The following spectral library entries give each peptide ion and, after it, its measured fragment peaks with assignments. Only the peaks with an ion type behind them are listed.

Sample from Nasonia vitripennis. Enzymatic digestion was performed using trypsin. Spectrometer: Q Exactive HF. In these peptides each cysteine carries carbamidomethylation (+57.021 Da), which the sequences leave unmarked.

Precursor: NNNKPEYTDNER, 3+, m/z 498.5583
Peak: 129.113 / 41 <Imm-R>,
Peak: 136.076 / 1000 <Imm-Y>,
Peak: 175.119 / 303 <y1+>,
Peak: 209.092 / 139 <int PE-H2O>,
Peak: 212.066 / 209 <b2-NH3+>,
Peak: 227.102 / 122 <int PE>,
Peak: 229.093 / 156 <b2+>,
Peak: 304.160 / 42 <y2+>,
Peak: 317.641 / 59 <y5++>,
Peak: 418.202 / 430 <y3+>,
Peak: 503.219 / 50 <y8-H2O++>,
Peak: 503.718 / 54 <y8-NH3++>,
Peak: 512.220 / 59 <y8++>,
Peak: 533.231 / 614 <y4+>,
Peak: 576.265 / 53 <y9++>,
Peak: 633.279 / 53 <y10++>,
Peak: 634.279 / 716 <y5+>,
Peak: 797.334 / 210 <y6+>,
Peak: 908.357 / 41 <y7-H2O+>,
Peak: 926.377 / 45 <y7+>,
Peak: 1023.437 / 666 <y8+>
Confidence: 99%